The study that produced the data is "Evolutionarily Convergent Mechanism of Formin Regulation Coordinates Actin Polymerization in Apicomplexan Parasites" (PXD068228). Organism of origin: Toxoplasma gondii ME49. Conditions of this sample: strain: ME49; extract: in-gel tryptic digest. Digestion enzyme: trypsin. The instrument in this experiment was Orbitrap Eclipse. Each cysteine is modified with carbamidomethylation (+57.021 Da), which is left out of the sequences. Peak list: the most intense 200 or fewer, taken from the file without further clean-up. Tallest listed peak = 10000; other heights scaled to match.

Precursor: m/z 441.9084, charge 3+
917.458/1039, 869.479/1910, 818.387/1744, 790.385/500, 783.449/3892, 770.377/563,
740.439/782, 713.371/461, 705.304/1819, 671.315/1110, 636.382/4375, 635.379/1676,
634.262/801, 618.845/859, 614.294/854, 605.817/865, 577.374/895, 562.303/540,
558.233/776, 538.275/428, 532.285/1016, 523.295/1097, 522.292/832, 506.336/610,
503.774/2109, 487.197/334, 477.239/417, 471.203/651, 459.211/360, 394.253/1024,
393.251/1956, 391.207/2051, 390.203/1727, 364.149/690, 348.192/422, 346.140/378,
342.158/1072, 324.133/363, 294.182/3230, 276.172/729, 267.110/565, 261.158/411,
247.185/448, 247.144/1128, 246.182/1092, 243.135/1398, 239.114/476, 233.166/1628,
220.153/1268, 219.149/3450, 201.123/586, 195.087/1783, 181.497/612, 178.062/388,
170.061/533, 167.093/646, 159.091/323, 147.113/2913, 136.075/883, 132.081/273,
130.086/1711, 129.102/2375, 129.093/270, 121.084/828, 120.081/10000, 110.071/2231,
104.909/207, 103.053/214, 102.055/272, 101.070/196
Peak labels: 102.055: imm(E) | 110.071: imm(H) | 120.081: imm(F) | 121.084: imm(F) isotope | 129.102: y1-H2O+ | 130.086: y1-NH3+ | 136.075: imm(Y) | 147.113: y1+ | 167.093: internal-GH-CO | 195.087: internal-GH | 219.149: internal-VF-CO | 220.153: internal-VF-CO isotope | 233.166: a2+ | 239.114: internal-HE-CO | 247.144: internal-VF | 261.158: b2+ | 267.110: internal-HE | 276.172: y2-H2O+ | 294.182: y2+ | 324.133: internal-GHE | 342.158: internal-FGH | 346.140: internal-EYA-H2O | 348.192: internal-YAL | 364.149: internal-EYA | 393.251: y3+ | 394.253: y3+ isotope | 471.203: internal-FGHE | 477.239: internal-EYAL | 487.197: internal-GHEY | 503.774: y8++ | 506.336: y4+ | 532.285: y9++ | 577.374: y5+ | 605.817: y10++ | 740.439: y6+ | 818.387: b7+ | 869.479: y7+
Putative peptide: LFGHEYALVFK, almost certain, 99%
Mods: none | Bond coverage: 10 of 10 | Taxon: Toxoplasma gondii | Residues whose order the peaks leave open: none